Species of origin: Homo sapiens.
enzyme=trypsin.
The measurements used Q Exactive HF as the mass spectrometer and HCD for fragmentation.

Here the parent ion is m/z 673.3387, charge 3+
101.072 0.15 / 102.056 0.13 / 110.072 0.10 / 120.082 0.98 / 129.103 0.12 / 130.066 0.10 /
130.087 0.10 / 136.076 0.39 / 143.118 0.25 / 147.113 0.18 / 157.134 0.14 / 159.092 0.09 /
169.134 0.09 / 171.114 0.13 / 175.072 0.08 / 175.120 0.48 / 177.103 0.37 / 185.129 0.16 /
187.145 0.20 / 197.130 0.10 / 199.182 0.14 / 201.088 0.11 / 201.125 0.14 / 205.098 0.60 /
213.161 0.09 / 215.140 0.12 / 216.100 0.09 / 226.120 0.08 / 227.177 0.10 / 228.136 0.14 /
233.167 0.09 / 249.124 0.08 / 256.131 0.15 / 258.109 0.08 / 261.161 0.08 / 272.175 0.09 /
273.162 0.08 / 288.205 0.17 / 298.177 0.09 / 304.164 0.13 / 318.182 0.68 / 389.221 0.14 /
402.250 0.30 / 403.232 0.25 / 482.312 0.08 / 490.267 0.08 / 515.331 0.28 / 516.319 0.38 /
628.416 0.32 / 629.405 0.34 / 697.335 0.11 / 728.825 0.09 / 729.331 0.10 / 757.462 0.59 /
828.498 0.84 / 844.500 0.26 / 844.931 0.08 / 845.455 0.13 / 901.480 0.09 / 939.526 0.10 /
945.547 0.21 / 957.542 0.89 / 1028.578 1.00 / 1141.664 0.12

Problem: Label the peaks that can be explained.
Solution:
ion	m/z
immonium F	120.082
y(6)	757.462
y(1)	175.120
y(4)	516.319
y(5)	629.405
y(7)	844.500
y(3)	403.232
y(8)	945.547
b(3)-H2O	256.131
immonium Q	101.072
y(2)	304.164
immonium E	102.056
b(2)	175.072

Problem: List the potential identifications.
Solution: SSVQEFM[Oxidation]TFTSQLIVER
Probability correct: 99%

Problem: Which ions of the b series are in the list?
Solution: b2.